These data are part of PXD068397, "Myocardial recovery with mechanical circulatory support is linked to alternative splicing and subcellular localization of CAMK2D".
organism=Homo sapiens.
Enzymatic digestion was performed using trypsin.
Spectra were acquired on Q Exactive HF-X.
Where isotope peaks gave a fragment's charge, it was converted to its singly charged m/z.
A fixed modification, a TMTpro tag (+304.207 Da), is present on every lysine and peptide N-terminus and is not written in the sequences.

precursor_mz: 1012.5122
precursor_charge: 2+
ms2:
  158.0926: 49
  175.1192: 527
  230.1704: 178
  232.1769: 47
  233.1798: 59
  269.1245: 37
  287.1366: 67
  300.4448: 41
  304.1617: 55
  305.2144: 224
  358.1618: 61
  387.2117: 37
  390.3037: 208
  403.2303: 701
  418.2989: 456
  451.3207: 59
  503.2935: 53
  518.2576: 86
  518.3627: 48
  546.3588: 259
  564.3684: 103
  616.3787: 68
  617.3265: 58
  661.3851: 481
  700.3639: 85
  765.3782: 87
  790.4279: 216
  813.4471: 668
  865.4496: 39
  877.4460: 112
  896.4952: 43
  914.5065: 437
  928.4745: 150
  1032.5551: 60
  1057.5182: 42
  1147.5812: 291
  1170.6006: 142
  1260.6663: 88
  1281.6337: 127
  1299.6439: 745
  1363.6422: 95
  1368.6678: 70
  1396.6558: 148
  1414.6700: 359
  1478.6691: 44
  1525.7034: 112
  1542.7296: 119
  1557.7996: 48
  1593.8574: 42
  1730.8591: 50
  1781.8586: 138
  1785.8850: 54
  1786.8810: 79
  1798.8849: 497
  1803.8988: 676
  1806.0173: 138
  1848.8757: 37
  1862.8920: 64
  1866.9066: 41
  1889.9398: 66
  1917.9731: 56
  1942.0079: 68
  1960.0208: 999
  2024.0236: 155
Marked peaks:
ion	m/z
y(1) +R	175.1192
y(2) +E	304.1617
y(3) +V	403.2303
y(4) +D	518.2576
y(5) +V	617.3265
y(7) +LM[Oxidation]	877.4460
y(11)	1363.6422
y(12) +N[Deamidated]	1478.6691
b(1) +L	418.2989
b(2) +Q	546.3588
b(3) +N[Deamidated]	661.3851
b(4) +E	790.4279
b(6) +IE	1032.5551
b(7) +D	1147.5812
b(8) +L	1260.6663
y(1)-NH3	158.0926
y(2)-NH3	287.1366
y(6)-CH4SO	700.3639
y(7)-CH4SO	813.4471
y(8)-CH4SO	928.4745
y(9)-CH4SO	1057.5182
y(10)-CH4SO	1170.6006
y(11)-CH4SO	1299.6439
y(12)-CH4SO	1414.6700
y(13)-CH4SO	1542.7296
b(11)-CH4SO	1557.7996
a(1)	390.3037
a(2)	518.3627
precursor	2024.0236
internal-N[Deamidated]EI	358.1618
tag ion	305.2144
Possible peptides:
- LQN[Deamidated]EIEDLM[Oxidation]VDVER: confident, 99%
Elemental formula: C79[13C]7H143N19[15N]2O32S; Precursor error: -0.3 ppm; Intensity explained: 59%; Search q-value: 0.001